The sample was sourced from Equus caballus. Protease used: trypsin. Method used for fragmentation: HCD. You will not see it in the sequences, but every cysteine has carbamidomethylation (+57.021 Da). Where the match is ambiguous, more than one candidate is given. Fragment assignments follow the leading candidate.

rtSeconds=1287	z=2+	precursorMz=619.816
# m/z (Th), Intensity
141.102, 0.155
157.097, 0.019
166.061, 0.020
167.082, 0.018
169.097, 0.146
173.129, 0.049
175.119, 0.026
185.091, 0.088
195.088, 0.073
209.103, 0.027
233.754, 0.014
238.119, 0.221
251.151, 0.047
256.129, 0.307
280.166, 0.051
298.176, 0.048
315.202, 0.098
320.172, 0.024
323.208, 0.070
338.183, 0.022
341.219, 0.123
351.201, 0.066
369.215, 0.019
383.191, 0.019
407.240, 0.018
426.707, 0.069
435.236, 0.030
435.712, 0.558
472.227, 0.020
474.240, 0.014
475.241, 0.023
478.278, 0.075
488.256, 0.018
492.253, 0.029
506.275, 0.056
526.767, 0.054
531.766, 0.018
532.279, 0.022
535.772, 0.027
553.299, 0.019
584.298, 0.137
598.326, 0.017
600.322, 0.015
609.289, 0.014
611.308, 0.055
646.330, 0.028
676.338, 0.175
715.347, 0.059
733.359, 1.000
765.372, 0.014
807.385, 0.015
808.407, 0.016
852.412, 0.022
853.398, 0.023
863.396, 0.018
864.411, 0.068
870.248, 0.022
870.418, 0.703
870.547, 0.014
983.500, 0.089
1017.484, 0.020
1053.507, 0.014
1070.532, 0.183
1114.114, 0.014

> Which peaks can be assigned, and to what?
532.28 y6, 676.34 y8 +GS, 733.36 y9 +G, 870.42 y10 +H, 435.71 y10++, 983.50 y11 +I, 492.25 y11++, 1070.53 y12 +S, 535.77 y12++, 584.30 y13++ +P, 169.10 b2 +AP, 256.13 b3 +S, 369.22 b4 +I, 506.28 b5 +H, 715.35 y9-H2O, 852.41 y10-H2O, 853.40 y10-NH3, 426.71 y10-H2O++, 1053.51 y12-NH3, 526.77 y12-H2O++, 238.12 b3-H2O, 351.20 b4-H2O, 1017.48 b12-NH3, 141.10 a2, 341.22 a4, 478.28 a5, 611.31 precursor-NH3++, 157.10 int. GV, 167.08 int. PS-H2O, 185.09 int. PS, 195.09 int. HG, 251.15 int. IH, 280.17 int. PSI-H2O, 298.18 int. PSI, 320.17 int. SIH-H2O, 338.18 int. SIH, 435.24 int. PSIH

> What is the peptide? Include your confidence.
APSIHGGSGGRGVS
Estimated confidence: secure

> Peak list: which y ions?
y6, y8, y9, y10, y11, y12 and y13.

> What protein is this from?
Keratin, type I cytoskeletal 19 (A0A3Q2L5E0), residues 33 to 46.